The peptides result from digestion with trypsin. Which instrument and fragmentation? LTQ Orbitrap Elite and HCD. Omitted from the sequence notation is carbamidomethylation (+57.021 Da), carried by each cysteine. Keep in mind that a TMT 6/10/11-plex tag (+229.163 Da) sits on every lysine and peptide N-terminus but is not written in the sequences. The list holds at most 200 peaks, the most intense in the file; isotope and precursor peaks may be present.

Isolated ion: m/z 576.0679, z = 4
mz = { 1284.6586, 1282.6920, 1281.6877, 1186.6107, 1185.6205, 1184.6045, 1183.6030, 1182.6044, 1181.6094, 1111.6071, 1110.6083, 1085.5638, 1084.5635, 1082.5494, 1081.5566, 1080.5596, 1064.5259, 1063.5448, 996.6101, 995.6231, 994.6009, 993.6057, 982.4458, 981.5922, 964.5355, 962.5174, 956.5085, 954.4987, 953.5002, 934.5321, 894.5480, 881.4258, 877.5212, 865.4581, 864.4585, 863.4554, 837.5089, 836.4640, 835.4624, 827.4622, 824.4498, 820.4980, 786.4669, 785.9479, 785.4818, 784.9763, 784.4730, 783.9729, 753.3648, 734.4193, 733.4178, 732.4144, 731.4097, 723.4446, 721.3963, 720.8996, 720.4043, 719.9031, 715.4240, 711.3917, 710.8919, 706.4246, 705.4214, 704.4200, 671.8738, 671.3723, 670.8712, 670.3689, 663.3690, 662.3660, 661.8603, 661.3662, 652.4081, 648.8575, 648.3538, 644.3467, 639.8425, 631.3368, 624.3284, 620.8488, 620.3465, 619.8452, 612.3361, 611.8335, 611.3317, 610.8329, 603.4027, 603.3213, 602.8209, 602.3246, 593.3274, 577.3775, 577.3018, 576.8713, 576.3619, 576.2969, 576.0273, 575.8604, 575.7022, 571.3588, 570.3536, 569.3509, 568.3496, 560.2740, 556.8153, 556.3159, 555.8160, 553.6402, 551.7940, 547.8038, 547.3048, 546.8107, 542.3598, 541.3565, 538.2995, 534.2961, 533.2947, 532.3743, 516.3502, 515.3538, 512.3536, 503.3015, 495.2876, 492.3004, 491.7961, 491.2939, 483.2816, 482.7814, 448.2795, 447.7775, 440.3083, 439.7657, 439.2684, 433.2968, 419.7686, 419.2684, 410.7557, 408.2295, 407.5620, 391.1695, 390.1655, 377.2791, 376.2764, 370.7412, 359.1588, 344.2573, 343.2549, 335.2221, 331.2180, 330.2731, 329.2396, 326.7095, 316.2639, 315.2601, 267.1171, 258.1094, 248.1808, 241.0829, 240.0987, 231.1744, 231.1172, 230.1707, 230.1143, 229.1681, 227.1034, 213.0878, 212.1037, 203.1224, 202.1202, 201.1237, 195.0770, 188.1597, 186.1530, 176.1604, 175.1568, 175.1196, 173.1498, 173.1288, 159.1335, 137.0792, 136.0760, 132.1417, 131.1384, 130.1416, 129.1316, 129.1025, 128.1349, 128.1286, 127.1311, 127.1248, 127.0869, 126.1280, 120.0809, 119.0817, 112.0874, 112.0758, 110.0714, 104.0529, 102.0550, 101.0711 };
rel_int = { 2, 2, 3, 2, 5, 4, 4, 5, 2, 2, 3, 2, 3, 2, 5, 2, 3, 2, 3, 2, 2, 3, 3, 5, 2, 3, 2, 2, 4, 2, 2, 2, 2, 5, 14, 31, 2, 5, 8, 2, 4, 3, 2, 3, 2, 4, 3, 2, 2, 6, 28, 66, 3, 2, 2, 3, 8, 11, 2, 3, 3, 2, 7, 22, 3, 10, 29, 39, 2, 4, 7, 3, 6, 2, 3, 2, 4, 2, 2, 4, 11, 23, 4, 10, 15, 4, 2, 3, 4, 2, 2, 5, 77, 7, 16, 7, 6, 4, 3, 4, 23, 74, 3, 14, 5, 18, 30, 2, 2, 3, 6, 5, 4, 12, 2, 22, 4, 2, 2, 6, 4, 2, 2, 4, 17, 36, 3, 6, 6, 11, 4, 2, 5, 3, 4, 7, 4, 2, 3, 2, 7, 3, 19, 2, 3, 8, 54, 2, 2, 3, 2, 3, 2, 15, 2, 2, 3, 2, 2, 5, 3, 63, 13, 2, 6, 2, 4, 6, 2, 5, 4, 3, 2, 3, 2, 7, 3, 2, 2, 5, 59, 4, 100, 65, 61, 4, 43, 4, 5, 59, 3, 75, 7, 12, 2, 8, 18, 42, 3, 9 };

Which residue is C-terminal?
Lysine, i.e. K.

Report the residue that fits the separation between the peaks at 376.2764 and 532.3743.
For a gap of 156.0979, the match is arginine (R), with residue mass 156.1011.

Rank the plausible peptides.
LPEYMVTQESGPAHRK [confident]

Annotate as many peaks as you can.
| m/z | ion |
|---|---|
| 131.14 | reporter ion |
| 126.13 | reporter ion |
| 569.35 | b_3 |
| 732.41 | b_4 |
| 130.14 | reporter ion |
| 230.17 | tag ion |
| 129.13 | reporter ion |
| 136.08 | Imm-Y |
| 127.12 | reporter ion |
| 343.25 | b_1 |
| 128.13 | reporter ion |
| 104.05 | Imm-M |
| 670.37 | y_10++ |
| 491.29 | y_7++ |
| 863.46 | b_5 |
| 555.82 | y_8++ |
| 670.87 | y_10++ isotope |
| 733.42 | b_4 isotope |
| 619.85 | y_9++ |
| 570.35 | b_3 isotope |
| 704.42 | a_4 |
| 376.28 | y_1 |
| 556.32 | y_8++ isotope |
| 110.07 | Imm-H |
| 491.80 | y_7++ isotope |
| 611.33 | y_9-NH3++ |
| 315.26 | a_1 |
| 864.46 | b_5 isotope |
| 230.11 | int(TQ) |
| 541.36 | a_3 |
| 620.35 | y_9++ isotope |
| 447.78 | y_6++ |
| 719.90 | y_11++ |
| 671.37 | y_10++ 2nd isotope |
| 611.83 | y_9-NH3++ isotope |
| 101.07 | Imm-Q |
| 720.40 | y_11++ isotope |
| 344.26 | b_1 isotope |
| 835.46 | a_5 |
| 705.42 | a_4 isotope |
| 390.17 | int(PEY) |
| 419.27 | y_5++ |
| 661.86 | y_10-NH3++ |
| 734.42 | b_4 2nd isotope |
| 652.41 | y_3-NH3 |
| 515.35 | y_2-NH3 |
| 482.78 | y_7-NH3++ |
| 448.28 | y_6++ isotope |
| 227.10 | int(PE) |
| 203.12 | int(MV-CO) |
| 547.30 | y_8-NH3++ |
| 556.82 | y_8++ 2nd isotope |
| 127.13 | reporter ion |
| 865.46 | b_5 2nd isotope |
| 439.27 | y_6-NH3++ |
| 546.81 | y_8-H2O++ |
| 231.17 | tag ion isotope |
| 201.12 | int(VT) |
| 836.46 | a_5 isotope |
| 137.08 | Imm-Y isotope |
| 612.34 | y_9-NH3++ 2nd isotope |
| 571.36 | b_3 2nd isotope |
| 662.37 | y_10-NH3++ isotope |
| 620.85 | y_9++ 2nd isotope |
| 128.13 | reporter ion |
| 440.31 | b_2 |
| 542.36 | a_3 isotope |
| 132.14 | reporter ion isotope |
| 410.76 | y_5-NH3++ |
| 492.30 | y_7++ 2nd isotope |
| 212.10 | int(TQ-H2O) |
| 419.77 | y_5++ isotope |
| 962.52 | b_6 |
| 377.28 | y_1 isotope |
| 231.12 | int(MV) |
| 102.06 | Imm-E |
| 661.37 | y_10-H2O++ |
| 326.71 | y_3-NH3++ |
| 710.89 | y_11-H2O++ |
| 720.90 | y_11++ 2nd isotope |
| 547.80 | y_8-NH3++ isotope |
| 820.50 | y_5-NH3 |
| 711.39 | y_11-H2O++ isotope |
| 359.16 | int(TQE) |
| 483.28 | y_7-NH3++ isotope |
| 671.87 | y_10++ 3rd isotope |
| 316.26 | a_1 isotope |
| 723.44 | y_4-NH3 |
| 335.22 | y_3++ |
| 721.40 | y_11++ 3rd isotope |
| 258.11 | int(QE) |
| 439.77 | y_6-NH3++ isotope |
| 370.74 | y_4++ |
| 532.37 | y_2 |
| 240.10 | int(QE-H2O) |
| 173.13 | int(VT-CO) |
| 877.52 | y_6-NH3 |
| 894.55 | y_6 |
| 934.53 | a_6 |
| 391.17 | int(PEY) isotope |
| 202.12 | int(TQ-CO) |
| 112.09 | Imm-R-NH3 |
| 706.42 | a_4 2nd isotope |

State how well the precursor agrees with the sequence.
Expected m/z 576.0661; deviation +3.1 ppm.

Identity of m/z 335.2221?
m/z 335.2221 is assigned as y_3++, that is, the last 3 residues (HRK), charge 2+.

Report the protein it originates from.
RISC-loading complex subunit TARBP2 (Tarbp2, P97473), residues 174 to 189.

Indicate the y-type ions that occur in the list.
y1, y2, y3, y4, y5, y6, y7, y8, y9, y10 and y11.